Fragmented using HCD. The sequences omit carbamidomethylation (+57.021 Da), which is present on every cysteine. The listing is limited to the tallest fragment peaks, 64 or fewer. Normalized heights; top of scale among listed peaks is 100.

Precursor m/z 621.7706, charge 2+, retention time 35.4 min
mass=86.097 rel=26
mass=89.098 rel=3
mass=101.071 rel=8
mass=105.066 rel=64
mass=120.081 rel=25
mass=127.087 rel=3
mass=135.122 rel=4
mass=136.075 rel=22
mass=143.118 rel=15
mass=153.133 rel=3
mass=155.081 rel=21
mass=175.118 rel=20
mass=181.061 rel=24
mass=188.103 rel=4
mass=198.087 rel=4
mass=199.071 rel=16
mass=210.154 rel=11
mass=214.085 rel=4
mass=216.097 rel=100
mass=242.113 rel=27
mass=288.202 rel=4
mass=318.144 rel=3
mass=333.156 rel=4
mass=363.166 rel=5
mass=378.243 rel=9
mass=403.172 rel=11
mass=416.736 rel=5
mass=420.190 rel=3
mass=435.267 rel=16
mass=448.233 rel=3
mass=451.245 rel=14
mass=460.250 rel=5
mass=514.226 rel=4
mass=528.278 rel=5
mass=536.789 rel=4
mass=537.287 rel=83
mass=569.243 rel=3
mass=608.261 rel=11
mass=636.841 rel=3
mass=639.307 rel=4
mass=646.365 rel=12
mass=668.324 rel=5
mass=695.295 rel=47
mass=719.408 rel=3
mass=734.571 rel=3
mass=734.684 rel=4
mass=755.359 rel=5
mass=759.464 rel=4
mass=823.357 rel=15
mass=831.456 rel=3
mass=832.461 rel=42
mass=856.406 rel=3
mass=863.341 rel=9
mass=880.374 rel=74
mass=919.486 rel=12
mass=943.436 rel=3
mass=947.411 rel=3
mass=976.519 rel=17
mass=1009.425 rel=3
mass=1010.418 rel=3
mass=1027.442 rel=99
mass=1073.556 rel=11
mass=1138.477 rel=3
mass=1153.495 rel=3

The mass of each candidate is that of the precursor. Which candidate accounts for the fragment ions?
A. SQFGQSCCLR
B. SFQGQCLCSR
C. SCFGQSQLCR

Option A, SQFGQSCCLR. Ion matches (b and y): 12 for A, 6 for B and 2 for C.

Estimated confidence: 0.99
Matched peaks:
86.10	imm(L/I)
101.07	imm(Q)
120.08	imm(F)
175.12	y1
188.10	a2
198.09	b2-H2O
199.07	b2-NH3
216.10	b2
288.20	y2
333.16	QFG internal
363.17	b3
403.17	y6-H2O++
420.19	b4
448.23	y3
514.23	y8++
569.24	y9-H2O++
608.26	y4
695.30	y5
823.36	y6
863.34	y7-NH3
880.37	y7
1009.43	y8-H2O
1010.42	y8-NH3
1027.44	y8
1138.48	y9-NH3